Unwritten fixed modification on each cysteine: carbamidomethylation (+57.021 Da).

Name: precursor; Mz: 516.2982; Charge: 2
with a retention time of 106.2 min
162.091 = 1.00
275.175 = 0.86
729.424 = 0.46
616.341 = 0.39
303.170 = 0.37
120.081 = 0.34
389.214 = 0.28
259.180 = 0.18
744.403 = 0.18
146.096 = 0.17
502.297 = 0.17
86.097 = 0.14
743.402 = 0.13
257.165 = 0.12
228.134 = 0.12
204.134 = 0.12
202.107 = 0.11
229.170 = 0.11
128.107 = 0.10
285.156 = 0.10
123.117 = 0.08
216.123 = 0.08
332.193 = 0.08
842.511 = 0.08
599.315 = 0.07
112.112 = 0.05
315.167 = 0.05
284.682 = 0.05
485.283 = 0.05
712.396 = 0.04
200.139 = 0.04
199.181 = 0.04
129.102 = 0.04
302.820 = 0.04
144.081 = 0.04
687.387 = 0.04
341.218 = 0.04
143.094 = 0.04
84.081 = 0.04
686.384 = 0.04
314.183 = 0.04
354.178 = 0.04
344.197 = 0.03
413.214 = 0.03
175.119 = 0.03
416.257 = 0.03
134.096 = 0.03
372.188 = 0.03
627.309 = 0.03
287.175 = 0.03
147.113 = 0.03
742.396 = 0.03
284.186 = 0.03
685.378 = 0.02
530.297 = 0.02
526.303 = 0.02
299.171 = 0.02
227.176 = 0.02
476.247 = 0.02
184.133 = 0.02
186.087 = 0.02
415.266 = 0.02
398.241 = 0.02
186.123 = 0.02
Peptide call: [Acetyl]-FLINLGQGK
Estimated probability: 85%
Other possibilities: something else (prob. 15%)
Mods: acetylation on the N-terminus
Error: +0.7 ppm
Backbone bonds with an ion: 8 of 8
Protein match: Galectin-2 (Lgals2, Q9CQW5)
Ions assigned: 84.08 (immonium K-NH3), 86.10 (immonium L/I), 120.08 (immonium F), 129.10 (y1-H2O+), 147.11 (y1+), 162.09 (a1+), 186.09 (int(GQ)), 186.12 (y2-H2O+), 199.18 (int(LI-CO)), 200.14 (int(IN-CO)), 204.13 (y2+), 227.18 (int(LI)), 228.13 (int(IN)), 275.18 (a2+), 285.16 (b2-H2O+), 299.17 (int(LGQ)), 303.17 (b2+), 314.18 (y3-H2O+), 315.17 (y3-NH3+), 332.19 (y3+), 341.22 (int(LIN)), 372.19 (y4-NH3+), 389.21 (y4+), 398.24 (b3-H2O+), 413.21 (int(NLGQ)), 416.26 (b3+), 502.30 (y5+), 530.30 (b4+), 599.32 (y6-NH3+), 616.34 (y6+), 712.40 (y7-NH3+), 729.42 (y7+), 842.51 (y8+)

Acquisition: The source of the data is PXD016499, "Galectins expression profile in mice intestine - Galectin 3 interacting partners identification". Sampled organism(s): Mus musculus. Experimental condition: strain: C57BL/6; material: jejunum enterocytes. The digesting enzyme was trypsin. Ions fragmented via HCD.